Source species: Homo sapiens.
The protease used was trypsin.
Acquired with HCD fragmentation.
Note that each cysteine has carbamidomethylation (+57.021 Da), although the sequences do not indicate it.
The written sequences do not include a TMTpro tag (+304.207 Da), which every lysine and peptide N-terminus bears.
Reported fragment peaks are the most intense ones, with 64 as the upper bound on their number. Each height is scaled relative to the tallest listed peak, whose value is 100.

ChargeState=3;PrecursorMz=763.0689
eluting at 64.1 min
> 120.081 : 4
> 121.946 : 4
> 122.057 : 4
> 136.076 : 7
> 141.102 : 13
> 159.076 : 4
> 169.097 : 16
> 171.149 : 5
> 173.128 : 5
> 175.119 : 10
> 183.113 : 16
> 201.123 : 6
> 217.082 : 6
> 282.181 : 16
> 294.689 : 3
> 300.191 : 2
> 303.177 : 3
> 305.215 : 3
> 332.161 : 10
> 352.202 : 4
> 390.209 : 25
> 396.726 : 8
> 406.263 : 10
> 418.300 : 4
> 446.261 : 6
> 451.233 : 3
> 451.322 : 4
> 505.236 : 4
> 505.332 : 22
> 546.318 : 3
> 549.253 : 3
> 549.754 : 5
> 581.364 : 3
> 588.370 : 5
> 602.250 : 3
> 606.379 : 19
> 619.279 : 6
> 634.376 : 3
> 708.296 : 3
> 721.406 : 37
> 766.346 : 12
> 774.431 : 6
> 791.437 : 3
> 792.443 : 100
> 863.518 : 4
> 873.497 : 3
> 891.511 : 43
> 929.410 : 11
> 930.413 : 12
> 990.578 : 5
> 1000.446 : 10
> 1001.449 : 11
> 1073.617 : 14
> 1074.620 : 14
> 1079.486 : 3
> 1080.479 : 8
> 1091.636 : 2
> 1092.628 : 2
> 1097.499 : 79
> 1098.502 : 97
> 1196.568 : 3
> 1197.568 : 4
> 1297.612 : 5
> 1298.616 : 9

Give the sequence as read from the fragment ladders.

Precursor m/z 763.0689, charge 3+, neutral mass 2286.185 Da.

y series from the C-terminal end, starting value H2O + H+ (19.018):
y1 175.119: +156.101 = R
y2 303.177: +128.058 = Q
y3 390.209: +87.032 = S
y4 505.236: +115.027 = D
y5 619.279: +114.043 = N
y6 766.346: +147.067 = F
y7 929.410: +163.064 = Y
y8 1000.446: +71.036 = A
y9 1097.499: +97.053 = P
y10 1196.568: +99.069 = V
y11 1297.612: +101.044 = T
Subtracting the last y ion from MH+: 989.58 = an unresolved gap

The b ions, taken from the N-terminus, build up from a proton (1.007):
b1 406.263: +405.256 = T with the terminal +304.21
b2 505.332: +99.069 = V
b3 606.379: +101.047 = T
b4 721.406: +115.027 = a mass that would fit D
b5 792.443: +71.037 = A
b6 891.511: +99.068 = V
b7 990.578: +99.067 = V
b8 1091.636: +101.058 = T

These steps get as far as TVT(115.027 Da)AVVTVPAYFNDSQR, leaving the gaps open.

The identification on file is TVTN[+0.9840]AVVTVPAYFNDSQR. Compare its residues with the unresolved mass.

The gap of 115.027 is N[+0.9840], calculated 115.027.
Whole peptide: calculated 2286.182 Da, measured 2286.185.

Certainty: confident, 99%
Identified fragments:
120.08,immonium F
136.08,immonium Y
141.10,internal PA-28
169.10,internal PA
173.13,internal VT-28
175.12,y1
183.11,internal VT-18
201.12,internal VT
217.08,internal TN[+0.9840]
282.18,internal VVT-18
300.19,internal VVT
303.18,y2
305.22,cleaved tag
332.16,internal PAY
390.21,y3
406.26,b1
505.24,y4
505.33,b2
549.25,y9(2+)
588.37,b3-18
602.25,y5-17
606.38,b3
619.28,y5
708.30,internal PAYFND
721.41,b4
766.35,y6
774.43,b5-18
792.44,b5
863.52,a6
873.50,b6-18
891.51,b6
929.41,y7
930.41,y7 13C
990.58,b7
1000.45,y8
1001.45,y8 13C
1073.62,b8-18
1074.62,b8-18 13C
1079.49,y9-18
1080.48,y9-17
1091.64,b8
1097.50,y9
1098.50,y9 13C
1196.57,y10
1197.57,y10 13C
1297.61,y11